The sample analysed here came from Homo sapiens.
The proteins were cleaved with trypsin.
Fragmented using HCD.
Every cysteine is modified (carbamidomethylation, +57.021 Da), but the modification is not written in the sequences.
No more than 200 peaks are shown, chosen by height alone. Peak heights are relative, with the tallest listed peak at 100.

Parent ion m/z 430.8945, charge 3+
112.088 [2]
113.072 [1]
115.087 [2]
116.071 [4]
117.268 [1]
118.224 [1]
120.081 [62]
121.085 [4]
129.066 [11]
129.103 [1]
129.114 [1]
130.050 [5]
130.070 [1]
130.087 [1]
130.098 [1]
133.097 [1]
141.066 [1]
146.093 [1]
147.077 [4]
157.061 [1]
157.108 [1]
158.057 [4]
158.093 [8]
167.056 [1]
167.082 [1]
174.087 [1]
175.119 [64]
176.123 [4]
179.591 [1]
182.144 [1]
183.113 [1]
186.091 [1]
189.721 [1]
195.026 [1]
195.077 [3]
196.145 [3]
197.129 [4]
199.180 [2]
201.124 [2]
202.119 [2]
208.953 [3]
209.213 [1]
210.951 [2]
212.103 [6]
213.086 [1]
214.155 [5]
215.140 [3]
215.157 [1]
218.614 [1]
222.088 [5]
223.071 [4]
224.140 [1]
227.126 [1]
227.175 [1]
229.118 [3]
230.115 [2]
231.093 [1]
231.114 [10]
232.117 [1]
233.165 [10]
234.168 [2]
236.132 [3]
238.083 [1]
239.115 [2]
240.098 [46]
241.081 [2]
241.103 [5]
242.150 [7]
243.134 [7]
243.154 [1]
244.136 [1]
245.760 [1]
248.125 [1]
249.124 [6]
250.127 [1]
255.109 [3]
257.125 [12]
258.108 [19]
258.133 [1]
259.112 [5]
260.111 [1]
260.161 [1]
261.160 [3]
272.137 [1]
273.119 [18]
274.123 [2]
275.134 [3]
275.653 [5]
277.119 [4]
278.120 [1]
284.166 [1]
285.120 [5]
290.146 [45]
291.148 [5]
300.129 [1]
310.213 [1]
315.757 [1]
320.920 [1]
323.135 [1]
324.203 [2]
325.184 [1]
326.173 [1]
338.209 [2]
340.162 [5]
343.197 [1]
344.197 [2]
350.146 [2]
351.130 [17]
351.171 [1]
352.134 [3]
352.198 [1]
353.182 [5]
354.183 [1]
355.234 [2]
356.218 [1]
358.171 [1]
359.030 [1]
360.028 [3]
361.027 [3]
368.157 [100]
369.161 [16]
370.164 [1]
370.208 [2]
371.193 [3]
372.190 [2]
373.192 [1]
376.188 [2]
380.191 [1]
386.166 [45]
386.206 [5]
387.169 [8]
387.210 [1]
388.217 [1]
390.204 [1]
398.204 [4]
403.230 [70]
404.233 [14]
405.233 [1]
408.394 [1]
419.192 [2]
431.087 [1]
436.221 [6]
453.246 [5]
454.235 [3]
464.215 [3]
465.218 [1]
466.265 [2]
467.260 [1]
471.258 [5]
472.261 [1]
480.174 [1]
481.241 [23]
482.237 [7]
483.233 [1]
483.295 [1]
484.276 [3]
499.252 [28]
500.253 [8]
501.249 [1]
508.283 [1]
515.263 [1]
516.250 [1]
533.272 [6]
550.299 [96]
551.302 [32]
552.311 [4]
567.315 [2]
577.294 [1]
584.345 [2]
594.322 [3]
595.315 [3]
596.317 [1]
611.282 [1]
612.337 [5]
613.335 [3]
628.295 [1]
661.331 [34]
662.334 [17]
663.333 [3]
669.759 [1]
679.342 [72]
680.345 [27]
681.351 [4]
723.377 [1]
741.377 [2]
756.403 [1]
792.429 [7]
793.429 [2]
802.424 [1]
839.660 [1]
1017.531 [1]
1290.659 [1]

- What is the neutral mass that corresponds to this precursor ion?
  1289.662 Da, which is the difference m/z − 1.00728 multiplied by 3.

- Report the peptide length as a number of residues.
  It has 10 residues.

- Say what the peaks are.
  {"175.119": "y1", "290.146": "y2", "403.230": "y3", "202.119": "y3 2+", "550.299": "y4", "275.653": "y4 2+", "679.342": "y5", "792.429": "y6", "258.108": "b2", "386.166": "b3", "499.252": "b4", "612.337": "b5", "741.377": "b6", "157.108": "y1-H2O", "158.093": "y1-NH3", "272.137": "y2-H2O", "273.119": "y2-NH3", "386.206": "y3-NH3", "533.272": "y4-NH3", "661.331": "y5-H2O", "508.283": "y8-H2O 2+", "240.098": "b2-H2O", "241.081": "b2-NH3", "368.157": "b3-H2O", "481.241": "b4-H2O", "594.322": "b5-H2O", "595.315": "b5-NH3", "230.115": "a2", "358.171": "a3", "471.258": "a4", "584.345": "a5", "199.180": "LL-CO internal", "201.124": "LD-CO internal", "214.155": "QL-CO internal", "215.140": "LE-CO internal", "227.175": "LL internal", "229.118": "LD internal", "233.165": "FL-CO internal", "242.150": "QL internal", "243.134": "LE internal", "249.124": "EF-CO internal", "257.125": "QQ internal", "261.160": "FL internal", "277.119": "EF internal", "338.209": "LLE-H2O internal", "355.234": "QLL internal", "356.218": "LLE internal", "370.208": "QQL internal", "372.190": "LEF-H2O internal", "376.188": "FLD internal", "390.204": "LEF internal", "483.295": "QQLL internal", "484.276": "QLLE internal", "112.088": "imm(R-NH3)", "120.081": "imm(F)", "129.114": "imm(R)", "121.085": "imm(F) isotope", "176.123": "y1 isotope", "215.157": "QL-CO internal isotope", "234.168": "FL-CO internal isotope", "241.103": "b2-H2O isotope", "243.154": "QL internal isotope", "244.136": "LE internal isotope", "250.127": "EF-CO internal isotope", "259.112": "b2 isotope", "274.123": "y2-NH3 isotope", "278.120": "EF internal isotope", "291.148": "y2 isotope", "369.161": "b3-H2O isotope", "370.164": "b3-H2O 2nd isotope", "373.192": "LEF-H2O internal isotope", "387.169": "b3 isotope", "387.210": "y3-NH3 isotope", "404.233": "y3 isotope", "405.233": "y3 2nd isotope", "472.261": "a4 isotope", "500.253": "b4 isotope", "551.302": "y4 isotope", "596.317": "b5-NH3 isotope", "613.335": "b5 isotope", "662.334": "y5-H2O isotope", "663.333": "y5-H2O 2nd isotope", "680.345": "y5 isotope", "681.351": "y5 2nd isotope", "793.429": "y6 isotope"}

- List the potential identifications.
  EQQLLEFLDR
Assignment confidence: confident, 99%

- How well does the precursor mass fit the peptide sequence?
  Compared with the calculated m/z (430.8945), the error amounts to +0.1 ppm.

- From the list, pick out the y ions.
  y1, y2, y3, y4, y5 and y6.

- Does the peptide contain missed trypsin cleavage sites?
  No missed cleavages.

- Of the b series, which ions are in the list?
  b2, b3, b4, b5 and b6.